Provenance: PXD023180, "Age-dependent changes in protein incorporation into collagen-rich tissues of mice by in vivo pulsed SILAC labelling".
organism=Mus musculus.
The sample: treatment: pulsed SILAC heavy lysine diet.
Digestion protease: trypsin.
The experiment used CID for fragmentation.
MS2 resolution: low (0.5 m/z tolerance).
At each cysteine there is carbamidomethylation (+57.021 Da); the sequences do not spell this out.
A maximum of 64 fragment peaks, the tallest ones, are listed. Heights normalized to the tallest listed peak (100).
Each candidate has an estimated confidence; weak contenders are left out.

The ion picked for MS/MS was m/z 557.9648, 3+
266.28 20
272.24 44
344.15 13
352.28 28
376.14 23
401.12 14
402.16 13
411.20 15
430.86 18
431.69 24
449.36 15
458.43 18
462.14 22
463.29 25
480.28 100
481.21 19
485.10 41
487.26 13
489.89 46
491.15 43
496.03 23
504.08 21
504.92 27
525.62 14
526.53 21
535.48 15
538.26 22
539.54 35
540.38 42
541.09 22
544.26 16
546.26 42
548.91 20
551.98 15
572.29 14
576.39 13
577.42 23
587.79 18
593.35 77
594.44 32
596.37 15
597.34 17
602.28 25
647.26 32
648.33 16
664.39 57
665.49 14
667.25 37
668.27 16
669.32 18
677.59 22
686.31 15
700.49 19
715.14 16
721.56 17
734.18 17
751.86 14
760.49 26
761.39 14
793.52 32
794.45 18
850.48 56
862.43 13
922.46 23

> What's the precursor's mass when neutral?
The value is 1670.873 Da, the product of (m/z − 1.00728) and 3.

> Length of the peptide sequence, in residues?
Residue count: 14.

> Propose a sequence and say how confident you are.
#1 QK(+6)LQDMEEALQQAK(+6) (secure)

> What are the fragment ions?
480.28 y4 | 593.35 y5 | 664.39 y6 | 540.38 b9++ | 594.44 y5 isotope | 793.52 y7 | 352.28 y3 | 504.92 b8++ | 760.49 b13++ | 463.29 y4-NH3 | 602.28 b5-NH3 | 922.46 y8 | 481.21 y4 isotope | 794.45 y7 isotope | 551.98 prec-H2O+++ | 665.49 y6 isotope | 487.26 b4-NH3

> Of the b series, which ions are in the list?
b8, b9 and b13.